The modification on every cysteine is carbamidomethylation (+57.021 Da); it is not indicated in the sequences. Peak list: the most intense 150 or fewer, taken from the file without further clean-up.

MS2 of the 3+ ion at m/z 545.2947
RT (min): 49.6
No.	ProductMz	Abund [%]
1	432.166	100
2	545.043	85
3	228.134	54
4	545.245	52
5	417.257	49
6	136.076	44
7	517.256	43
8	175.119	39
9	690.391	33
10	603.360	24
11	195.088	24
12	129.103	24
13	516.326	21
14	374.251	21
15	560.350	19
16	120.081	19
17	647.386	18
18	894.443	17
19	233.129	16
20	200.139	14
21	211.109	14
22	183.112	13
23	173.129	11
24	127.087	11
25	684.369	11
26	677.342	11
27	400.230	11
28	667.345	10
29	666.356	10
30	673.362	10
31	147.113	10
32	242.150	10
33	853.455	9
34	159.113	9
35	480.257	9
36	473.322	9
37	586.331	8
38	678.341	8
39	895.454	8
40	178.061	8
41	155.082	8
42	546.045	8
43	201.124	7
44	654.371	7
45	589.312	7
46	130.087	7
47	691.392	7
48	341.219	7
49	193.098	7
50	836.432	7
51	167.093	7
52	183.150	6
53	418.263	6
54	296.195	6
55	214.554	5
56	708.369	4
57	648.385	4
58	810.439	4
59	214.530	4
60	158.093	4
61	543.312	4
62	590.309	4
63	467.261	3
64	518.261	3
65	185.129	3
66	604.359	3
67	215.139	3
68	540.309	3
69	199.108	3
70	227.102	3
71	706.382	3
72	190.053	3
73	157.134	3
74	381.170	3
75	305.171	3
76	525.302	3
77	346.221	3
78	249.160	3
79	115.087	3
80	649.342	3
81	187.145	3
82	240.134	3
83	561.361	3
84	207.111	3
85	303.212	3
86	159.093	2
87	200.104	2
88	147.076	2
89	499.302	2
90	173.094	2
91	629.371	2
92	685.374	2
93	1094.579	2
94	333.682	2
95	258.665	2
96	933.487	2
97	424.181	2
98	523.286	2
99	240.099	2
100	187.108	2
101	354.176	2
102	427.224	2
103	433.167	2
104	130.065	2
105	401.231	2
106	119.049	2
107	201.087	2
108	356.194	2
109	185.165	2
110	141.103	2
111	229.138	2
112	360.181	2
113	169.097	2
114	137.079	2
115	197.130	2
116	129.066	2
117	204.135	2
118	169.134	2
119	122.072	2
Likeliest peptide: LNIQASGPYSSVAK(carb)R, probable, 90%
Modifications: carbamylation on K14 | Precursor error: +2.4 ppm | Matched intensity: 39% | Cleavages seen: 11 of 14 | Neutral mass: 1632.862 Da | Residues whose order the peaks leave open: L1-N2, Q4-A5, S6-G7
Assignments: 127.087 (internal-GP-CO), 136.076 (immonium Y), 137.079 (immonium Y 13C), 155.082 (internal-GP), 158.093 (y1-NH3), 159.113 (internal-SV-CO), 169.097 (internal-SV-H2O), 175.119 (y1), 187.108 (internal-SV), 200.104 (internal-QA), 200.139 (a2), 211.109 (b2-NH3), 228.134 (b2), 229.138 (b2 13C), 242.150 (internal-IQ), 258.665 (y4++), 341.219 (b3), 346.221 (y2), 356.194 (internal-NIQ), 400.230 (y3-NH3), 401.231 (y3-NH3 13C), 417.257 (y3), 418.263 (y3 13C), 499.302 (y4-NH3), 516.326 (y4), 523.286 (b5-NH3), 540.309 (b5), 586.331 (y5-NH3), 603.360 (y5), 604.359 (y5 13C), 666.356 (b7-H2O), 667.345 (b7-NH3), 673.362 (y6-NH3), 684.369 (b7), 685.374 (b7 13C), 690.391 (y6), 691.392 (y6 13C), 836.432 (y7-NH3), 853.455 (y7), 933.487 (y8-NH3)

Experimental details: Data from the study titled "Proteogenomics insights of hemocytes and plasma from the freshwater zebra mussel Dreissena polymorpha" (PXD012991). In terms of species, the sample is from Dreissena polymorpha. For digestion, trypsin was used. Tandem mass spectra were obtained on Q Exactive.